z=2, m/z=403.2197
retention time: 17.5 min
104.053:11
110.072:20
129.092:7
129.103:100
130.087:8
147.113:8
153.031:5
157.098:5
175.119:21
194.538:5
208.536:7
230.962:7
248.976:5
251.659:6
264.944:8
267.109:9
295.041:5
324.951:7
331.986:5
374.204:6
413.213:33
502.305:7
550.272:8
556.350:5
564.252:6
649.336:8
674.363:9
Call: GVVHHEK - 0.95
Monoisotopic mass: 804.4242 Da
Error: +0.8 ppm
Intensity explained: 60%
Bonds covered: 4 of 6
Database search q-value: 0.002
Protein: Receptor-type tyrosine-protein phosphatase gamma (PTPRG, P23470)
Species: Homo sapiens
Precursor neutral mass: 804.425 Da
Stretches of unproven order: G1-V2, H5-E6
Ions assigned: y1+ 147.113, y3+ 413.213, y4+ 550.272, y5+ 649.336, b2+ 157.098, y1-NH3+ 130.087, a2+ 129.103, internal-HE 267.109, imm. H 110.072

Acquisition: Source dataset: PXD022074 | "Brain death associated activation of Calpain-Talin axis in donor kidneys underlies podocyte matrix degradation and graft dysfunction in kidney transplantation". The biological source of the sample is Homo sapiens. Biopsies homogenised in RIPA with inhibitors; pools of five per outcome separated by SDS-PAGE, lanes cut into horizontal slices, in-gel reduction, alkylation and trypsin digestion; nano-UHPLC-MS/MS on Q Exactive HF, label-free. Sample conditions: run type: fraction series; material: kidney cortex biopsy, pooled; fraction: gel slice 05. The protease used was trypsin. Recorded on Q Exactive HF.